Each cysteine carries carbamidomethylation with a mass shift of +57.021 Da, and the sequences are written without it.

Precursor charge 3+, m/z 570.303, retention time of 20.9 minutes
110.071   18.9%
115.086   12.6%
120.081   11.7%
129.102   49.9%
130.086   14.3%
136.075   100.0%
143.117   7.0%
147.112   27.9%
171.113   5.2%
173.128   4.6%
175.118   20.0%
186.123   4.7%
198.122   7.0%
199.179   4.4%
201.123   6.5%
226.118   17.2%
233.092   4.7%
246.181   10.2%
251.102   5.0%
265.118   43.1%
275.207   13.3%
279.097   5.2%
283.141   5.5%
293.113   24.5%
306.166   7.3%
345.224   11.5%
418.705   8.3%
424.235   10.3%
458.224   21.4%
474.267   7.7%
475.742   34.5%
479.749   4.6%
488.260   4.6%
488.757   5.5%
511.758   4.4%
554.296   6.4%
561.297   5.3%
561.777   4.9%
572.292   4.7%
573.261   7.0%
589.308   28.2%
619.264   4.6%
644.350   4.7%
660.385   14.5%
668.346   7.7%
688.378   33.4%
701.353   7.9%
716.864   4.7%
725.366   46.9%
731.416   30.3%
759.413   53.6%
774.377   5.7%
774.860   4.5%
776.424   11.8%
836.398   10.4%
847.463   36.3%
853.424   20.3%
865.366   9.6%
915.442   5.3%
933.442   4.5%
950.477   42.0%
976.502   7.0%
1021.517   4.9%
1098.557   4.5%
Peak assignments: 175.118 is y1 +R | 345.224 is y3 +GI | 474.267 is y4 +E | 306.166 is y5²⁺ +H | 668.346 is y6 +G | 725.366 is y7 +G | 853.424 is y8 +Q | 950.477 is y9 +P | 475.742 is y9²⁺ | 1021.517 is y10 +A | 488.260 is b4 | 589.308 is b5 +T | 688.378 is b6 +V | 759.413 is b7 +A | 1098.557 is b11 | 836.398 is y8-NH3 | 418.705 is y8-NH3²⁺ | 933.442 is y9-NH3 | 660.385 is a6 | 731.416 is a7 | 283.141 is int. PQG | 110.071 is H immonium | 120.081 is F immonium
Proposed sequence: RPSFTVAPQGGHEGIR (prob. 0.99)
Elemental formula: C74H117N25O22
Explained intensity: 44%
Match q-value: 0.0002
Residues the ladder does not order: R1-F4, G14-I15

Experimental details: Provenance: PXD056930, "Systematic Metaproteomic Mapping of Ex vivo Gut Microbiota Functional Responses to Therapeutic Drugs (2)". Sample conditions: organism: human gut metagenome; material: feces (ex vivo cultured gut microbiota). The proteins had been digested by trypsin. MS/MS on Orbitrap Exploris 480, fragmentation by HCD.